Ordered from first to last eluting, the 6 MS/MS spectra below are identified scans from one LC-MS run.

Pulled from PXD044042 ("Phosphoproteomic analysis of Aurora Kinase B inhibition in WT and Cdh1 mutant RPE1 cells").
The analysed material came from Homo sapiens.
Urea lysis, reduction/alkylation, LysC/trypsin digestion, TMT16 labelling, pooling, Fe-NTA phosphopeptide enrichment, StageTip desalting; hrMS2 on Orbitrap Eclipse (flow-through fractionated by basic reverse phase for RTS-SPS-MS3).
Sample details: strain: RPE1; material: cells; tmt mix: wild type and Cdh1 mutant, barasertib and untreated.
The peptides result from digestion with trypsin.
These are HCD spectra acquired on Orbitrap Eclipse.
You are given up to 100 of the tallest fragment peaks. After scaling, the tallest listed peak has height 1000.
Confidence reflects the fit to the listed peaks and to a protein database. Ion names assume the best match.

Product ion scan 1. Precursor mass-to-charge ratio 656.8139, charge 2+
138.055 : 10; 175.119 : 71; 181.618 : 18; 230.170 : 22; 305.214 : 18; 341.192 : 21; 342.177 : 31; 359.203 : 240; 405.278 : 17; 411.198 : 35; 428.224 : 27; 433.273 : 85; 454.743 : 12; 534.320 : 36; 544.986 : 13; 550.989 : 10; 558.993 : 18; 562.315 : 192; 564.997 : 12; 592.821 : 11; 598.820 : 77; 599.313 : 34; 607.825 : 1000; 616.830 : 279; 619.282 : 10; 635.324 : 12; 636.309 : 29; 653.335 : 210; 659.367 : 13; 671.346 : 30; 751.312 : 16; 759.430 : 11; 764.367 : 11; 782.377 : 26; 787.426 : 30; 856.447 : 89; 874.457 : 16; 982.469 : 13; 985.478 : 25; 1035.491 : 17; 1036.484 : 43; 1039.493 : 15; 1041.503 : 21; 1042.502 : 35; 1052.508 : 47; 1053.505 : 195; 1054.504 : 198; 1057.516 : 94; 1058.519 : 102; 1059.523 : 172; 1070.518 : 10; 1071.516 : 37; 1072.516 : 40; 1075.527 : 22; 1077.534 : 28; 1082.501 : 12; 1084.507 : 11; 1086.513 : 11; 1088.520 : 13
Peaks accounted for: 175.119 (y1 +R), 359.203 (y3 +PS), 751.312 (y6 +PQS(+79.97)), 433.273 (b1 +(+304.21)-Q), 562.315 (b2 +E), 659.367 (b3 +P), 787.426 (b4 +Q), 341.192 (y3-H2O), 342.177 (y3-NH3), 428.224 (y4-H3PO4), 653.335 (y6-H3PO4), 782.377 (y7-H3PO4), 856.447 (b5-H3PO4), 405.278 (a1), 534.320 (a2), 759.430 (a4), 607.825 (p-H3PO4(2+)), 305.214 (intact tag)
Likeliest peptide: (+304.21)-QEPQS(+79.97)PSR
Confidence: near certain
Molecular formula: C45[13C]7H87N14[15N]2O21P

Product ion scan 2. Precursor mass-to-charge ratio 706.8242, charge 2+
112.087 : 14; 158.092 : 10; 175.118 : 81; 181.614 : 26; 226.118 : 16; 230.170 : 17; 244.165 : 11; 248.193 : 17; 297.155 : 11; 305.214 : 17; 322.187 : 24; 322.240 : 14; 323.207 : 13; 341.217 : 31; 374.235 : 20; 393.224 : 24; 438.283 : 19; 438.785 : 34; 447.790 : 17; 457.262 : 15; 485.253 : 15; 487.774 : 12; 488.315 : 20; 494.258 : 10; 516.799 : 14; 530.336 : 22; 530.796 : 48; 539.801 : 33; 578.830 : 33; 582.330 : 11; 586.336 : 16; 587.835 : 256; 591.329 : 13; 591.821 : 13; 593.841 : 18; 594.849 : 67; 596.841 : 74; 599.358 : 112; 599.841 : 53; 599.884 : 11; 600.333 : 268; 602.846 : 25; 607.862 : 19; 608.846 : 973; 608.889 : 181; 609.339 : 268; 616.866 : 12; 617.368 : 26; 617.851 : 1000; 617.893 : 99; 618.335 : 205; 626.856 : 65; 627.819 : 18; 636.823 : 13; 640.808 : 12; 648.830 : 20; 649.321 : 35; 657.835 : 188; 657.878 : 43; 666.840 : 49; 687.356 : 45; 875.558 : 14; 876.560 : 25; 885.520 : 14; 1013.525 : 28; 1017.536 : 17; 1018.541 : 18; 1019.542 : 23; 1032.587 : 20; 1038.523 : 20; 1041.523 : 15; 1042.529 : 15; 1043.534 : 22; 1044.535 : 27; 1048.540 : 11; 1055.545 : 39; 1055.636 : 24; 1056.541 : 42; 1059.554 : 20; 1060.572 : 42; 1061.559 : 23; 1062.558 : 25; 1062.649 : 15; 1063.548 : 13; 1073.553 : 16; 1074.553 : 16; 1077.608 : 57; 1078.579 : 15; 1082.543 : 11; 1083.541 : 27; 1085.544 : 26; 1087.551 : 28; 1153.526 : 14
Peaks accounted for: 175.118 (y1 +R), 322.187 (y2 +F), 393.224 (y3 +A), 618.335 (y5 +PQ), 158.092 (y1-NH3), 687.356 (y6-H3PO4), 530.336 (b2-H3PO4), 657.835 (p-H3PO4(2+)), 112.087 (imm R-NH3), 305.214 (intact tag)
Likeliest peptide: (+304.21)-S(+79.97)RS(+79.97)PQAFR
Confidence: very likely
Molecular formula: C48[13C]7H92N16[15N]2O21P2

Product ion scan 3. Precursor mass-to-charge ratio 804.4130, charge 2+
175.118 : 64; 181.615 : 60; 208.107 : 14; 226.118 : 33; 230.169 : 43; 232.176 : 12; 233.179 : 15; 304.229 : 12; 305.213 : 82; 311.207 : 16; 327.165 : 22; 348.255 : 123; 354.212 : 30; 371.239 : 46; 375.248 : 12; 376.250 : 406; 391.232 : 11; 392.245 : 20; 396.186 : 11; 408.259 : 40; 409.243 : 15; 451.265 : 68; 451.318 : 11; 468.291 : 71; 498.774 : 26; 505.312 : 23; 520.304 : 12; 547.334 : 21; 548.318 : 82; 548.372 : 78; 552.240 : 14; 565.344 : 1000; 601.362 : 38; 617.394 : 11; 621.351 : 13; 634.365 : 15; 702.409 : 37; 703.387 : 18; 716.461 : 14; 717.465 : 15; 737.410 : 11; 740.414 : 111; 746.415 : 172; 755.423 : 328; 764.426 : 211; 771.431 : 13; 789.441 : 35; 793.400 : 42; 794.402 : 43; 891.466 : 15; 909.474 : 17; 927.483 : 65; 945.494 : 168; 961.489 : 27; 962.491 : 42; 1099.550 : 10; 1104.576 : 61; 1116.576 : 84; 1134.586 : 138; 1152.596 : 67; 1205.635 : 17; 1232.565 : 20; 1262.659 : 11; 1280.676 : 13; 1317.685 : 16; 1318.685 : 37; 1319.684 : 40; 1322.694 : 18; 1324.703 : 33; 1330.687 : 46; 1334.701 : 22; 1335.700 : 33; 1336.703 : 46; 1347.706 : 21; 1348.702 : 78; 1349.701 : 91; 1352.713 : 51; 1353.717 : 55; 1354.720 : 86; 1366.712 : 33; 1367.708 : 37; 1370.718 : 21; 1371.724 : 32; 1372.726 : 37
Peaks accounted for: 175.118 (y1 +R), 371.239 (y3 +PV), 468.291 (y4 +P), 565.344 (y5 +P), 1232.565 (y11), 376.250 (b1 +(+304.21)-A), 601.362 (b3 +PQ), 702.409 (b4 +T), 789.441 (b5 +S), 354.212 (y3-NH3), 451.265 (y4-NH3), 548.318 (y5-NH3), 634.365 (y6-H3PO4), 909.474 (y9-H3PO4), 1134.586 (y11-H3PO4), 771.431 (b5-H2O), 945.494 (b7-H3PO4), 348.255 (a1), 755.423 (p-H3PO4(2+)), 226.118 (PQ internal), 327.165 (PQT internal), 391.232 (PPPV internal), 305.213 (intact tag)
Likeliest peptide: (+304.21)-APQTSSS(+79.97)PPPVR
Confidence: very likely
Molecular formula: C60[13C]7H112N17[15N]2O24P

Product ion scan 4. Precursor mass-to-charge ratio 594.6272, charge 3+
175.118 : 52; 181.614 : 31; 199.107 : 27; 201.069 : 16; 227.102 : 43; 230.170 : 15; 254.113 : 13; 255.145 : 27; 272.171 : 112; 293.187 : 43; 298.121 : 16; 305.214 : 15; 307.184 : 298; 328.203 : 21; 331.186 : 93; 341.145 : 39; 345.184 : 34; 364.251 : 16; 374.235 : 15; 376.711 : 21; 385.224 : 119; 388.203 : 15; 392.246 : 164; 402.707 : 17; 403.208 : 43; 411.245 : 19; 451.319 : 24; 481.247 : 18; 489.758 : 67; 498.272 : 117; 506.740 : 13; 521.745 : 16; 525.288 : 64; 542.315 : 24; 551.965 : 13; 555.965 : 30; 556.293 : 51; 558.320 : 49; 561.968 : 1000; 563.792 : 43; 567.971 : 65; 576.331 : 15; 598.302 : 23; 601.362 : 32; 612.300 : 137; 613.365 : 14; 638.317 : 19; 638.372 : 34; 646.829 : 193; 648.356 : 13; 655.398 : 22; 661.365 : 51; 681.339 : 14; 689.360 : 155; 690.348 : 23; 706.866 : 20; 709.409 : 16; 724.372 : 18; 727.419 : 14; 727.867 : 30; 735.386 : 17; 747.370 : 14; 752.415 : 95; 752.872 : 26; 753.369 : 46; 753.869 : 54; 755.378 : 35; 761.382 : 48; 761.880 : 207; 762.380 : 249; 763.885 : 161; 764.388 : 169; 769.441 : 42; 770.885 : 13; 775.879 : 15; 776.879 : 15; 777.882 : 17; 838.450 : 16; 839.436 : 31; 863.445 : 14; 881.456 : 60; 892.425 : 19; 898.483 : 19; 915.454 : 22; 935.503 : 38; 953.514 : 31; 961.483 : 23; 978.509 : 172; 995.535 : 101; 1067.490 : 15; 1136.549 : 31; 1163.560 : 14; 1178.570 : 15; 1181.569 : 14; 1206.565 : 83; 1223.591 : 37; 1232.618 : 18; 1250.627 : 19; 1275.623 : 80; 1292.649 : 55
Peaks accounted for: 175.118 (y1 +R), 272.171 (y2 +P), 542.315 (y4 +NR), 655.398 (y5 +L), 328.203 (y5(2+)), 769.441 (y6 +N), 385.224 (y6(2+)), 898.483 (y7 +E), 995.535 (y8 +P), 498.272 (y8(2+)), 563.792 (y9(2+) +M), 392.246 (b1 +(+304.21)-S), 255.145 (y2-NH3), 411.245 (y3-NH3), 525.288 (y4-NH3), 638.372 (y5-NH3), 752.415 (y6-NH3), 376.711 (y6-NH3(2+)), 881.456 (y7-NH3), 978.509 (y8-NH3), 489.758 (y8-NH3(2+)), 598.302 (y10-H3PO4(2+)), 1292.649 (y11-H3PO4), 646.829 (y11-H3PO4(2+)), 558.320 (b3-H3PO4), 689.360 (b4-H3PO4), 915.454 (b6-H3PO4), 706.866 (b10-H3PO4(2+)), 364.251 (a1), 561.968 (p-H3PO4(3+)), 199.107 (PE-CO internal), 227.102 (PE internal), 341.145 (PEN internal), 724.372 (PENLNR internal), 305.214 (intact tag)
Likeliest peptide: (+304.21)-SPS(+79.97)MPENLNRPR
Confidence: near certain
Molecular formula: C65[13C]7H122N21[15N]2O25PS

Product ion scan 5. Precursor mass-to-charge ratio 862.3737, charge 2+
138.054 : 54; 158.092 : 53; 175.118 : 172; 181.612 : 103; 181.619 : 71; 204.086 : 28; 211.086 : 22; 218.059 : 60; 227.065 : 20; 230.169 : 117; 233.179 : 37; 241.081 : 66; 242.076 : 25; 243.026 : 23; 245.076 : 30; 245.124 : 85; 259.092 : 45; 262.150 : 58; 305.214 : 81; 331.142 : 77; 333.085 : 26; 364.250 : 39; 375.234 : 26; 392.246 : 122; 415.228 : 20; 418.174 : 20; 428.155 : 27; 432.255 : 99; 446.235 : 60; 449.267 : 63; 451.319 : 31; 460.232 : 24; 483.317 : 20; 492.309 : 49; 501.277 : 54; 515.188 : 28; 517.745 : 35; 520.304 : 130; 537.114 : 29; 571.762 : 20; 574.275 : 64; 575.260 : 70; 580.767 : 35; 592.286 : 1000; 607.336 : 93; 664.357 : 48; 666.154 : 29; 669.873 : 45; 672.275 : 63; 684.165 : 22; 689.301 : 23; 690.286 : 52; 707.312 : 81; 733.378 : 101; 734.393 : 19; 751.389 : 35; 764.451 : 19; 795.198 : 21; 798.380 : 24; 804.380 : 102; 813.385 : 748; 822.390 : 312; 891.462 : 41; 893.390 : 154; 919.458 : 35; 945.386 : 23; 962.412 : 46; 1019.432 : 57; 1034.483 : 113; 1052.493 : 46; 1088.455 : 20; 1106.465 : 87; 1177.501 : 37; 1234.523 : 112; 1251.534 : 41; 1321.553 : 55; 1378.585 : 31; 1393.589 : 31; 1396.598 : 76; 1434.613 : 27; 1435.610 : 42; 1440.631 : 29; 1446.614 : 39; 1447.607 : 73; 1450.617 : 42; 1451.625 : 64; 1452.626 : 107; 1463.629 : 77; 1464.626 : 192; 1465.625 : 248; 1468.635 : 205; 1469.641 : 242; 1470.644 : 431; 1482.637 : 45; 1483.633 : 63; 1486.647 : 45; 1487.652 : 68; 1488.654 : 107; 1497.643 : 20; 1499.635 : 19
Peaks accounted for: 175.118 (y1 +R), 262.150 (y2 +S), 375.234 (y3 +L), 432.255 (y4 +G), 592.286 (y5 +C(+57.02)), 707.312 (y6 +D), 893.390 (y7 +W), 392.246 (b1 +(+304.21)-S), 449.267 (b2 +G), 520.304 (b3 +A), 607.336 (b4 +S), 664.357 (b5 +G), 158.092 (y1-NH3), 245.124 (y2-NH3), 415.228 (y4-NH3), 574.275 (y5-H2O), 575.260 (y5-NH3), 689.301 (y6-H2O), 690.286 (y6-NH3), 962.412 (y8-H3PO4), 1019.432 (y9-H3PO4), 1106.465 (y10-H3PO4), 1177.501 (y11-H3PO4), 1234.523 (y12-H3PO4), 733.378 (b6-H3PO4), 919.458 (b7-H3PO4), 1034.483 (b8-H3PO4), 1251.534 (b10-H3PO4), 364.250 (a1), 492.309 (a3), 813.385 (p-H3PO4(2+)), 218.059 (C(+57.02)G internal), 331.142 (C(+57.02)GL internal), 333.085 (DC(+57.02)G internal), 418.174 (C(+57.02)GLS internal), 305.214 (intact tag)
Likeliest peptide: (+304.21)-SGASGS(+79.97)WDC(+57.02)GLSR
Confidence: near certain
Molecular formula: C61[13C]7H108N19[15N]2O27PS

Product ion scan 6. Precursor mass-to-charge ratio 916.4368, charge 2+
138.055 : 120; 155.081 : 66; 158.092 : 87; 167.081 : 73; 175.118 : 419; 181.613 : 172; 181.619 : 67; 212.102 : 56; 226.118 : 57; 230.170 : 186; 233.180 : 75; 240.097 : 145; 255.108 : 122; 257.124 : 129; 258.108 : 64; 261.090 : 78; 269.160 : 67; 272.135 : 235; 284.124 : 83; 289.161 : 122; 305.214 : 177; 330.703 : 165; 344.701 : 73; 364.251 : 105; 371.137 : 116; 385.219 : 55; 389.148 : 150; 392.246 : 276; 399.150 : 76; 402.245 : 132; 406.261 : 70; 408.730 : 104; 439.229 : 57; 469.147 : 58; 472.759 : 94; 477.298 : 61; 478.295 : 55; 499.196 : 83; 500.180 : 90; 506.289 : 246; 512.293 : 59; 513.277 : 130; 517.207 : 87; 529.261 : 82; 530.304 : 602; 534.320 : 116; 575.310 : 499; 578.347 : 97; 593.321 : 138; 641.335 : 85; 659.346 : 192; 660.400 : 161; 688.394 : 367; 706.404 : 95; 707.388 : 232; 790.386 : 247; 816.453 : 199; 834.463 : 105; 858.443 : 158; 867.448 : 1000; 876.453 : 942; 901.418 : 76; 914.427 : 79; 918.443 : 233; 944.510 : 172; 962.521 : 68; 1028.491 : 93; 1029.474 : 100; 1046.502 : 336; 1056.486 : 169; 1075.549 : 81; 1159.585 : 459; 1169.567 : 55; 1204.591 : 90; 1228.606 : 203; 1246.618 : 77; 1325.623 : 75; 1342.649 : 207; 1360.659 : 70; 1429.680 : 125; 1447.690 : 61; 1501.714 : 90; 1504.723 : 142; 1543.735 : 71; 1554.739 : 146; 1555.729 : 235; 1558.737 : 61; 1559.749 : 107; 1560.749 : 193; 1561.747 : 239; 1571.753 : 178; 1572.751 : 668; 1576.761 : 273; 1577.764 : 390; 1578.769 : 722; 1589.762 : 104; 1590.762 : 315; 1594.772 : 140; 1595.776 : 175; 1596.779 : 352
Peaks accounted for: 175.118 (y1 +R), 289.161 (y2 +N), 402.245 (y3 +L), 530.304 (y4 +Q), 659.346 (y5 +E), 790.386 (y6 +M), 918.443 (y7 +Q), 1046.502 (y8 +Q), 1159.585 (y9 +I), 392.246 (b1 +(+304.21)-S), 506.289 (b2 +N), 914.427 (b5 +S(+79.97)IQ), 158.092 (y1-NH3), 272.135 (y2-NH3), 385.219 (y3-NH3), 512.293 (y4-H2O), 513.277 (y4-NH3), 641.335 (y5-H2O), 901.418 (y7-NH3), 1028.491 (y8-H2O), 1029.474 (y8-NH3), 1228.606 (y10-H3PO4), 1342.649 (y11-H3PO4), 575.310 (b3-H3PO4), 688.394 (b4-H3PO4), 816.453 (b5-H3PO4), 944.510 (b6-H3PO4), 1075.549 (b7-H3PO4), 1204.591 (b8-H3PO4), 364.251 (a1), 478.295 (a2), 867.448 (p-H3PO4(2+)), 240.097 (EQ-H2O internal), 257.124 (QQ internal), 258.108 (EQ internal), 261.090 (ME internal), 371.137 (QME-H2O internal), 389.148 (QME internal), 517.207 (QQME internal), 305.214 (intact tag)
Likeliest peptide: (+304.21)-SNS(+79.97)IQQMEQLNR
Confidence: near certain
Molecular formula: C65[13C]7H124N21[15N]2O28PS